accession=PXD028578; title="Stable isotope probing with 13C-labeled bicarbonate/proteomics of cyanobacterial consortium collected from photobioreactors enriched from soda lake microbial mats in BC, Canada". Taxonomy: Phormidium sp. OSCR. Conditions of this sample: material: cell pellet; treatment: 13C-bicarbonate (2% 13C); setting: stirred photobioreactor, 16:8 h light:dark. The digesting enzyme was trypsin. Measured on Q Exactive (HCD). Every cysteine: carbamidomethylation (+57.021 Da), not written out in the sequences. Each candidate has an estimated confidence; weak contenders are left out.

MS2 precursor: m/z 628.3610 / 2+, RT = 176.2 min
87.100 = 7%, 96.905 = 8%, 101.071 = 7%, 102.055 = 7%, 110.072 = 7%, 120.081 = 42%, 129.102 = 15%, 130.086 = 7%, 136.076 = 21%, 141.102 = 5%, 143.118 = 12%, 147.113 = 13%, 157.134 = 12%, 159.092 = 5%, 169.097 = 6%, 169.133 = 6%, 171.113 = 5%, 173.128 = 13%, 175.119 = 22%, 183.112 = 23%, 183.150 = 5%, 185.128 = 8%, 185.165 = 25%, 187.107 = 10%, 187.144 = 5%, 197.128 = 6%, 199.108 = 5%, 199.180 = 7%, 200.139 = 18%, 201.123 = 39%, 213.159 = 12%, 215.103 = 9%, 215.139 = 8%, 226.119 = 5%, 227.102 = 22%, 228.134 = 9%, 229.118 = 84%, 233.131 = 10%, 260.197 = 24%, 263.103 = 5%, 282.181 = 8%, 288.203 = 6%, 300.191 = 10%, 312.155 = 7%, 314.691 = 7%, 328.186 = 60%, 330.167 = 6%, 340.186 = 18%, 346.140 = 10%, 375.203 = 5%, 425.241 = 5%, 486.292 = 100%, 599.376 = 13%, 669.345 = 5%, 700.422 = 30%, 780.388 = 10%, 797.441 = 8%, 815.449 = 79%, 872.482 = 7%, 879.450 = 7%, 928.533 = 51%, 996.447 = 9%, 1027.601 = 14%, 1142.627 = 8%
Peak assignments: 147.113 y1 +K | 260.197 y2 +I | 486.292 y4 +PE | 599.376 y5 +L | 300.191 y5++ | 700.422 y6 +T | 815.449 y7 +D | 928.533 y8 +L | 1027.601 y9 +V | 1142.627 y10 +D | 229.118 b2 +LD | 328.186 b3 +V | 129.102 y1-H2O | 130.086 y1-NH3 | 797.441 y7-H2O | 201.123 a2 | 185.165 internal VL-CO | 187.107 internal DV-CO | 187.144 internal TL-CO | 197.128 internal TL-H2O | 199.108 internal PE-CO | 213.159 internal VL | 215.103 internal DV | 215.139 internal TL | 227.102 internal PE | 312.155 internal LDT-H2O | 330.167 internal LDT | 340.186 internal LPE | 102.055 imm E
Possible peptides: {"LDVLDTLPEIK": "99%"}
Modified residues: none
Elemental formula: C57H98N12O19
Precursor mass error: +0.3 ppm
Matched intensity: 67%
Cleavages seen: 9 of 10
Residues the ladder does not order: P8-E9